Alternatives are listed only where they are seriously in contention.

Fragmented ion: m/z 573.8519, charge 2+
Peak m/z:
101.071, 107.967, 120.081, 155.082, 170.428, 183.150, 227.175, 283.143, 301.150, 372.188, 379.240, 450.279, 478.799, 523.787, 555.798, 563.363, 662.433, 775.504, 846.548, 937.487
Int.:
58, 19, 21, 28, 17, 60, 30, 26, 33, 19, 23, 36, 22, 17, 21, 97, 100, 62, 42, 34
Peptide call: ATQALVLAPTR(+6)
ID confidence: 99%
Chemical formula: C44[13C]6H89N15O15; Mass error: +2.5 ppm; Share of listed intensity explained: 71%; Bonds covered: 6 of 10; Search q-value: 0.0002; Protein: Eukaryotic initiation factor 4A-I (EIF4A1, P60842); Protein positions: 100-110
Assignments: immonium Q 101.071 | b(2)-H2O 155.082 | b(3)-H2O 283.143 | b(3) 301.150 | b(4) 372.188 | y(3) 379.240 | y(4) 450.279 | y(9)-H2O 2+ 478.799 | y(5) 563.363 | y(6) 662.433 | y(7) 775.504 | y(8) 846.548

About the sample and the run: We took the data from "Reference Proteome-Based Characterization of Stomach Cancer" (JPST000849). In terms of species, the sample is from Homo sapiens. Recorded for this sample: strain: MKN-45; material: cells; health: stomach cancer; fraction: fraction 7. Proteolysis was carried out with trypsin. How were the spectra acquired? On Q Exactive, using HCD.